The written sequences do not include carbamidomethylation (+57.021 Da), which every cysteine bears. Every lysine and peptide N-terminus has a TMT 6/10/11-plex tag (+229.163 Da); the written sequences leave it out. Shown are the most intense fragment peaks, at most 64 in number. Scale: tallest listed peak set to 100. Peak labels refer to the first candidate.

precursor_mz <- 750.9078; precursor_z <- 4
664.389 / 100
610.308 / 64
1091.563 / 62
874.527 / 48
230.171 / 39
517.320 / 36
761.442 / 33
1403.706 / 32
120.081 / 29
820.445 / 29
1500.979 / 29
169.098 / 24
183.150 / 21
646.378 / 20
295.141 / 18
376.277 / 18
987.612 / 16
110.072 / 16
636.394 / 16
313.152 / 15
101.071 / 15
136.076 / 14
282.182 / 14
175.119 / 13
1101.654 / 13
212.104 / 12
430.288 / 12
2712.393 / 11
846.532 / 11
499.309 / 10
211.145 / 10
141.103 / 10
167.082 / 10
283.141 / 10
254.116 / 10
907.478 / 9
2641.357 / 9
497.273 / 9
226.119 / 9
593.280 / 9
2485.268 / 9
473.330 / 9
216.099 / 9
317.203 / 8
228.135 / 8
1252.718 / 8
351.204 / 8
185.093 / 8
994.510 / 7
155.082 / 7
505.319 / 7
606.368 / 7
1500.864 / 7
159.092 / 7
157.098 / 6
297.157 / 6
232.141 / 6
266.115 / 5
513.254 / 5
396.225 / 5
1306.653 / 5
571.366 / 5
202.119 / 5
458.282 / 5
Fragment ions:
101.071  Q immonium
110.072  H immonium
120.081  F immonium
141.103  int(PA-CO)
155.082  int(PG)
157.098  int(PS-CO)
167.082  int(PS-H2O)
169.098  int(PA)
175.119  y1
183.150  int(PI-CO)
185.093  int(PS)
211.145  int(PI)
212.104  int(NP)
216.099  int(SQ)
226.119  int(QP)
228.135  int(LN)
230.171  tag ion
232.141  y2
282.182  int(PAL)
283.141  int(NPA)
295.141  int(SQP-H2O)
313.152  int(SQP)
317.203  b1
396.225  int(LNPA)
430.288  b2
497.273  int(PALSQ)
499.309  b3-H2O
513.254  y5
517.320  b3
593.280  y6-NH3
610.308  y6
636.394  a4
646.378  b4-H2O
664.389  b4
761.442  b5
820.445  y8
846.532  a6
874.527  b6
907.478  y9
987.612  b7
994.510  y10
1091.563  y11
1101.654  b8
1252.718  b10-NH3
1306.653  y13
1403.706  y14
Best match: SLSFPILNPALSQPSQPSSPLPGSHGR
ID confidence: 99%
Calculated monoisotopic mass: 2999.6032 Da
Precursor error: -0.4 ppm
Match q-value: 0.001
From protein: RING finger protein 214 (RNF214, Q8ND24)
Location: 483-509
Taxon: Homo sapiens
Residues whose order the peaks leave open: P9-Q13, S15-Q16, P20-L21, G23-H25

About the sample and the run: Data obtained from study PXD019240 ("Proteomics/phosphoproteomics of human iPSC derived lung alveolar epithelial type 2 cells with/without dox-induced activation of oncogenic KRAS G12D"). The sample analysed here came from Homo sapiens. Experimental condition: strain: iPSC line with NKX2-1 GFP and SFTPC tdTomato reporters; material: iPSC-derived alveolar epithelial type 2 cells; genotype: doxycycline-inducible KRAS G12D in AAVS1; extract: whole proteome; tmt mix: doxycycline vs vehicle. Peptides were produced with trypsin as the protease. For these measurements the instrument was Q Exactive HF-X. The peak lists were processed by MaxQuant, which moves fragments of known charge to their 1+ m/z.